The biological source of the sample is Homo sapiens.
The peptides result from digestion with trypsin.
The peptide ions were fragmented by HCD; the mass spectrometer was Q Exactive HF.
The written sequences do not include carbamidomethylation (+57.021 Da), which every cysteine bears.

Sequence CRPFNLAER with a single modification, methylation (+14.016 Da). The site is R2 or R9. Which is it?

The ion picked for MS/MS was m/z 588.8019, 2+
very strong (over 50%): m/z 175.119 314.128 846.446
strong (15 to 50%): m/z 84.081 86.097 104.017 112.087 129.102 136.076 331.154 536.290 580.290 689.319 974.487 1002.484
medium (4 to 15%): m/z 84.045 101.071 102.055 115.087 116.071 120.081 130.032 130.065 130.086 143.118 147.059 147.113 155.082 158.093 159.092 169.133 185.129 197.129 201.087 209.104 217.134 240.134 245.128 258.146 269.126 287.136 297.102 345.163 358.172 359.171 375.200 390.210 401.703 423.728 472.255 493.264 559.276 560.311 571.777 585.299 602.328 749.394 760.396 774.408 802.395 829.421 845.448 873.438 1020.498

The modification lies on R2, hence CR[+14.0157]PFNLAER. The assignment to R2 agrees with y1 at 175.119, b2 at 331.154 and y7 at 846.446, while the assignment to R9 does not.

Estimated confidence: 90%
Marked peaks: 175.119 (y1); 375.200 (y3); 602.328 (y5); 749.394 (y6); 846.446 (y7); 423.728 (y7^2+); 331.154 (b2); 689.319 (b5); 345.163 (b5^2+); 802.395 (b6); 401.703 (b6^2+); 873.438 (b7); 1002.484 (b8); 158.093 (y1-NH3); 287.136 (y2-NH3); 358.172 (y3-NH3); 585.299 (y5-NH3); 829.421 (y7-NH3); 314.128 (b2-NH3); 774.408 (a6); 845.448 (a7); 974.487 (a8); 580.290 (precursor-NH3^2+); 185.129 (internal LA); 201.087 (internal AE); 217.134 (internal PF-CO); 245.128 (internal PF); 359.171 (internal PFN); 472.255 (internal PFNL); 84.045 (Imm-E-H2O); 86.097 (Imm-L/I); 102.055 (Imm-E); 112.087 (Imm-R-NH3); 120.081 (Imm-F)